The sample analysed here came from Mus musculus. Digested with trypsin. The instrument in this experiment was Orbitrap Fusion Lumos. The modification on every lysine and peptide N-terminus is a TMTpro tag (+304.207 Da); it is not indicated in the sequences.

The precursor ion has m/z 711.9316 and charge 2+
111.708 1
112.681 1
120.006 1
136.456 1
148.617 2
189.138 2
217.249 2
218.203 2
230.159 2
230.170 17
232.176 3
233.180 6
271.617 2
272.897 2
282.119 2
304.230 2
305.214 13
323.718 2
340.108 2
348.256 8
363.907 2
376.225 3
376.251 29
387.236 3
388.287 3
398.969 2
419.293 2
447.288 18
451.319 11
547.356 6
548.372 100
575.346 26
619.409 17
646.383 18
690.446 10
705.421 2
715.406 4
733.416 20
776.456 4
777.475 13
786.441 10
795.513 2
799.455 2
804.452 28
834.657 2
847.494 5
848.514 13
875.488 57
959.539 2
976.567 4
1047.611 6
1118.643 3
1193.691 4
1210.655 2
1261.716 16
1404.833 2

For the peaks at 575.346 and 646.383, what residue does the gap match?
Measured gap 71.037 versus residue mass 71.037: a match to alanine (A).

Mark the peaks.
y1	451.319
y2	548.372
y3	619.409
y4	690.446
y5	777.475
y6	848.514
y7	976.567
y8	1047.611
b1	376.251
b2	447.288
b3	575.346
b4	646.383
b5	733.416
b6	804.452
b7	875.488
y7-NH3	959.539
b5-H2O	715.406
b6-H2O	786.441
a1	348.256
a2	419.293
a3	547.356
a5	705.421
a6	776.456
a7	847.494
whole tag	305.214

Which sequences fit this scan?
1. AAQASAAPK [0.99]

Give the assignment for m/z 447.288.
m/z 447.288 = b2; the first 2 residues (AA), charge 1+.

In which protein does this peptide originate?
ATP synthase F(1) complex catalytic subunit beta, mitochondrial (Atp5f1b, P56480), residues 47 to 55.

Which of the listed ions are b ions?
b1, b2, b3, b4, b5, b6 and b7.

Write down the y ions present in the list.
y1, y2, y3, y4, y5, y6, y7 and y8.